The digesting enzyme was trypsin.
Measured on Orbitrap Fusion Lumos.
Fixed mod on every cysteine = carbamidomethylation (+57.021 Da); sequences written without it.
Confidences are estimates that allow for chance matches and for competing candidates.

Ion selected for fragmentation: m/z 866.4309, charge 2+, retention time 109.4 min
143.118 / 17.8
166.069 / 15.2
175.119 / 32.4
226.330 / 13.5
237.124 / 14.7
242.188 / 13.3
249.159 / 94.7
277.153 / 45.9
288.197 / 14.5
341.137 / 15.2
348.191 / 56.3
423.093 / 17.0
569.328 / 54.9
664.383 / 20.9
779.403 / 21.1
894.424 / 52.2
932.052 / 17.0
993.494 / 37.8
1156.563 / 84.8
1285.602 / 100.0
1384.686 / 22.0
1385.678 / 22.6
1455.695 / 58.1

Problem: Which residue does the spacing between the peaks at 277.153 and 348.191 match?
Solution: The two peaks differ by 71.038; this matches alanine (A), residue mass 71.037.

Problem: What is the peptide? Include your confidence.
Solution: YIAVEYVDDTQFLR
Posterior probability: 0.99

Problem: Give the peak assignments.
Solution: 175.12 y1; 249.16 a2; 277.15 b2; 288.20 y2; 348.19 b3; 664.38 y5; 779.40 y6; 894.42 y7; 993.49 y8; 1156.56 y9; 1285.60 y10; 1384.69 y11; 1385.68 y11 iso1; 1455.70 y12

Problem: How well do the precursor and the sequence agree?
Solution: Calculated m/z 866.4331 implies an error of -2.5 ppm.

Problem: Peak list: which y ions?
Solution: y1, y2, y5, y6, y7, y8, y9, y10, y11 and y12.

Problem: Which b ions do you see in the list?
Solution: b2 and b3.

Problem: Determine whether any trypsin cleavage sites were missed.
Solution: Count: 0.